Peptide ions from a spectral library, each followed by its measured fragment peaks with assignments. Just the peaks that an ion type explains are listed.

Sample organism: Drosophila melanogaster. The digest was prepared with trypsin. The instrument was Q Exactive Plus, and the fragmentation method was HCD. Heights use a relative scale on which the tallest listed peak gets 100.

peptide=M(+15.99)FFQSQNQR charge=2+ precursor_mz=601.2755
	MZ:101.071 height:10 id:Q immonium
	MZ:120.081 height:39 id:F immonium
	MZ:175.119 height:28 id:y1
	MZ:231.113 height:10 id:b2-CH4SO
	MZ:267.116 height:93 id:a2
	MZ:276.135 height:6 id:internal-FQ
	MZ:295.111 height:58 id:b2
	MZ:303.177 height:8 id:y2
	MZ:378.181 height:9 id:b3-CH4SO
	MZ:417.222 height:16 id:y3
	MZ:442.180 height:44 id:b3
	MZ:545.279 height:13 id:y4
	MZ:569.275 height:25 id:prec-CH4SO²⁺
	MZ:614.305 height:10 id:y5-H2O
	MZ:632.312 height:74 id:y5
	MZ:743.347 height:14 id:y6-NH3
	MZ:760.370 height:71 id:y6
	MZ:890.413 height:9 id:y7-NH3
	MZ:907.438 height:100 id:y7
	MZ:1054.511 height:15 id:y8
Confidence: 99%

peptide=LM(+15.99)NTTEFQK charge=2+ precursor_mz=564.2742
	MZ:84.045 height:9 id:E-H2O immonium
	MZ:84.081 height:29 id:K-NH3 immonium
	MZ:86.097 height:100 id:L/I immonium
	MZ:101.071 height:11 id:Q immonium
	MZ:102.055 height:7 id:E immonium
	MZ:120.081 height:9 id:F immonium
	MZ:129.103 height:62 id:y1-H2O
	MZ:130.087 height:22 id:y1-NH3
	MZ:147.113 height:39 id:y1
	MZ:197.129 height:32 id:b2-CH4SO
	MZ:257.161 height:6 id:y2-H2O
	MZ:258.145 height:9 id:y2-NH3
	MZ:261.127 height:47 id:b2
	MZ:262.085 height:6 id:internal-M(+15.99)N
	MZ:275.171 height:17 id:y2
	MZ:375.169 height:8 id:b3
	MZ:422.238 height:10 id:y3
	MZ:498.727 height:8 id:y8-H2O²⁺
	MZ:499.222 height:7 id:y8-NH3²⁺
	MZ:507.731 height:12 id:y8²⁺
	MZ:532.275 height:26 id:prec-CH4SO²⁺
	MZ:533.271 height:6 id:y4-H2O
	MZ:551.282 height:11 id:y4
	MZ:555.271 height:7 id:prec-H2O²⁺
	MZ:555.755 height:7 id:prec-NH3²⁺
	MZ:652.328 height:20 id:y5
	MZ:735.363 height:6 id:y6-H2O
	MZ:753.377 height:15 id:y6
	MZ:849.411 height:9 id:y7-H2O
	MZ:850.395 height:13 id:y7-NH3
	MZ:867.421 height:91 id:y7
	MZ:950.456 height:6 id:y8-CH4SO
	MZ:1014.453 height:12 id:y8
Confidence: 99%

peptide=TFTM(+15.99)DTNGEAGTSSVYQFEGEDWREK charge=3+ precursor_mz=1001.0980
	MZ:221.129 height:97 id:a2
	MZ:249.090 height:31 id:internal-TM(+15.99)
	MZ:249.123 height:46 id:b2
	MZ:292.129 height:8 id:internal-YQ
	MZ:332.160 height:15 id:b3-H2O
	MZ:350.172 height:22 id:b3
	MZ:364.117 height:29 id:internal-TM(+15.99)D
	MZ:465.167 height:12 id:internal-TM(+15.99)DT
	MZ:479.197 height:13 id:b4-H2O
	MZ:497.206 height:14 id:b4
	MZ:594.224 height:14 id:b5-H2O
	MZ:598.273 height:17 id:y9²⁺
	MZ:612.232 height:11 id:b5
	MZ:618.335 height:58 id:y4
	MZ:653.791 height:9 id:y10-NH3²⁺
	MZ:662.302 height:16 id:y10²⁺
	MZ:695.274 height:10 id:b6-H2O
	MZ:733.365 height:15 id:y5
	MZ:743.835 height:31 id:y11²⁺
	MZ:880.400 height:19 id:y14²⁺
	MZ:918.392 height:30 id:y24³⁺
	MZ:919.427 height:47 id:y7
	MZ:930.926 height:10 id:y15²⁺
	MZ:931.423 height:16 id:y15²⁺ 13C
	MZ:959.434 height:56 id:y16²⁺
	MZ:979.769 height:12 id:prec-CH4SO³⁺
	MZ:994.953 height:70 id:y17²⁺
	MZ:995.093 height:38 id:prec-H2O³⁺
	MZ:1048.472 height:35 id:y8
	MZ:1059.478 height:17 id:y18²⁺
	MZ:1087.984 height:69 id:y19²⁺
	MZ:1136.504 height:16 id:y20-NH3²⁺
	MZ:1145.009 height:47 id:y20²⁺
	MZ:1177.526 height:9 id:y9-H2O
	MZ:1186.525 height:11 id:y21-H2O²⁺
	MZ:1195.531 height:98 id:y9
	MZ:1244.541 height:23 id:y22-NH3²⁺
	MZ:1253.043 height:100 id:y22²⁺
	MZ:1294.565 height:11 id:y23-CH4SO²⁺
	MZ:1323.596 height:23 id:y10
	MZ:1326.566 height:24 id:y23²⁺
	MZ:1345.092 height:15 id:y24-CH4SO²⁺
	MZ:1368.082 height:9 id:y24-H2O²⁺
	MZ:1377.084 height:36 id:y24²⁺
	MZ:1486.660 height:46 id:y11
Confidence: 99%